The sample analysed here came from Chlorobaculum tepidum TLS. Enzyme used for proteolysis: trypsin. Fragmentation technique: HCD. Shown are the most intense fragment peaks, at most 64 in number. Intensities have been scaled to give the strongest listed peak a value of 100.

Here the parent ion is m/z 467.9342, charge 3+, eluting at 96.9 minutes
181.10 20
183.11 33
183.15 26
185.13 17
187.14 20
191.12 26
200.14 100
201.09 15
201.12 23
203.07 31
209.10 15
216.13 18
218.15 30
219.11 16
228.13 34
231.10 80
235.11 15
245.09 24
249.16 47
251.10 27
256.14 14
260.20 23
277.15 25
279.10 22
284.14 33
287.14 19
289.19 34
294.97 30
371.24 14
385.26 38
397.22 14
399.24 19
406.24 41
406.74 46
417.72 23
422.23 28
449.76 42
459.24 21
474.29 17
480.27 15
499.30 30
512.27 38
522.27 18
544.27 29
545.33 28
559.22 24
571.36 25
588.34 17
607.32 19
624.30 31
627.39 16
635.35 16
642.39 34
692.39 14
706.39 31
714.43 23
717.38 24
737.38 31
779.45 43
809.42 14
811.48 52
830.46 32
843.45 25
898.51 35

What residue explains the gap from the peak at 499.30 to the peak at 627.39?
Here the gap is 128.09, a match for lysine (K) with its residue mass of 128.09.

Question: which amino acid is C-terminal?
R (arginine).

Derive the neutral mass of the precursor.
Neutral mass = 3 × (m/z − 1.00728) = 1400.781 Da.

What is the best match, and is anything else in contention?
NLYLSPSKNPLR, probability 99%

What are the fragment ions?
200.14 a2; 228.13 b2; 385.26 y3; 406.24 y7++; 449.76 y8++; 499.30 y4; 627.39 y5; 714.43 y6; 811.48 y7; 898.51 y8
Another precursor seems to contribute: SDIPM[+15.9949]HALSM[+15.9949]LR (3+, m/z 468.23): 203.07 b2; 522.27 y4; 635.35 y5; 706.39 y6; 843.45 y7